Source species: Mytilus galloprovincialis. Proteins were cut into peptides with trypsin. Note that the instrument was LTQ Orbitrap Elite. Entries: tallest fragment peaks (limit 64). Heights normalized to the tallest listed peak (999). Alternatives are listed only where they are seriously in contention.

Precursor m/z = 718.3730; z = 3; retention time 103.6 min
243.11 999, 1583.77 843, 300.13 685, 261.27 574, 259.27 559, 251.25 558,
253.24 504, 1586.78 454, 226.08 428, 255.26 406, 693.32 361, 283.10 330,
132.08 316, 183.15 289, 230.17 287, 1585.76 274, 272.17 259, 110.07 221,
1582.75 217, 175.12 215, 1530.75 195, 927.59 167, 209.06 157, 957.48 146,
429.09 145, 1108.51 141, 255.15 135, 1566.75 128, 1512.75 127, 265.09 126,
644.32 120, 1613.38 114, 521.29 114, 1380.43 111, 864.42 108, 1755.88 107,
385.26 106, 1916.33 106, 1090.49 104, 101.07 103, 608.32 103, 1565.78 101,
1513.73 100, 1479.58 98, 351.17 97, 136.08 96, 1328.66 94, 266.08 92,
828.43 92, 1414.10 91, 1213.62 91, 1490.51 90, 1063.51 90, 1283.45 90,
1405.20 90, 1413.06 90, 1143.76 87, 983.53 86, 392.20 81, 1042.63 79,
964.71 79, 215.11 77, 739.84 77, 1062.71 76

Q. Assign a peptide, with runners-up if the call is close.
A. NQGLPLEDDEDK[TMT6plex]NALPR (firm, 99%)

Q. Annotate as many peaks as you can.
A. 175.12 y1 | 272.17 y2 | 385.26 y3 | 927.59 y6 | 1042.63 y7 | 1530.75 y11 | 243.11 b2 | 300.13 b3 | 1583.77 b12 | 255.15 y2-NH3 | 1512.75 y11-H2O | 1513.73 y11-NH3 | 226.08 b2-NH3 | 283.10 b3-NH3 | 1566.75 b12-NH3 | 215.11 a2 | 101.07 imm(Q) | 230.17 cleaved tag

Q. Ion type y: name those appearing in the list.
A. y1, y2, y3, y6, y7 and y11.

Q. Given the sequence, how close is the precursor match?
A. The theoretical m/z is 718.3727, which gives an error of +0.4 ppm.

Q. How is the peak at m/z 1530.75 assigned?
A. That peak, m/z 1530.75, is y11: the last 11 residues (EDDEDKNALPR), charge 1+.